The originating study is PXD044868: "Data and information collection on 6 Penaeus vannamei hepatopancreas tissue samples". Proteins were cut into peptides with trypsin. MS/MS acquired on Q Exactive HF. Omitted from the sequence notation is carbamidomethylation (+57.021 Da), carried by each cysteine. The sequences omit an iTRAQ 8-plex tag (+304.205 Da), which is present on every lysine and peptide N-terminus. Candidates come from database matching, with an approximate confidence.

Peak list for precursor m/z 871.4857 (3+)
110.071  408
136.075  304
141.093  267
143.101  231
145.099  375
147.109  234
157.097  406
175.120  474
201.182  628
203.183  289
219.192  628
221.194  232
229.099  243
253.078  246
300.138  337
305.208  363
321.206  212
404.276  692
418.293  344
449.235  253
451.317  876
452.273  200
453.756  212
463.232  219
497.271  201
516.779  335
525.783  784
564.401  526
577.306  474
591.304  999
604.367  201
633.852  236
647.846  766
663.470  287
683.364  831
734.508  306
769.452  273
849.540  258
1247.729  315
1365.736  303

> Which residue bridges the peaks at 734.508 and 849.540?
Observed difference: 115.032. Matching residue: aspartate (D). Residue mass: 115.027.

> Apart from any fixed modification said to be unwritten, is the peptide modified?
None to report.

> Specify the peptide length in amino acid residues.
19 residues long.

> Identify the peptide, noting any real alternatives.
VVHEHSGMLAPMAVDAVLK (0.99)

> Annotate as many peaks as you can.
immonium H 110.071; internal-PM 229.099; internal-APM 300.138; b1+ 404.276; y1+ 451.317; b5++ 453.756; b6++ 497.271; b7-H2O++ 516.779; b7++ 525.783; y2+ 564.401; b8++ 591.304; b9++ 647.846; y3+ 663.470; b10++ 683.364; y4+ 734.508; b4+ 769.452; y5+ 849.540; y9+ 1247.729; b10+ 1365.736

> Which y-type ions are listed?
y1, y2, y3, y4, y5 and y9.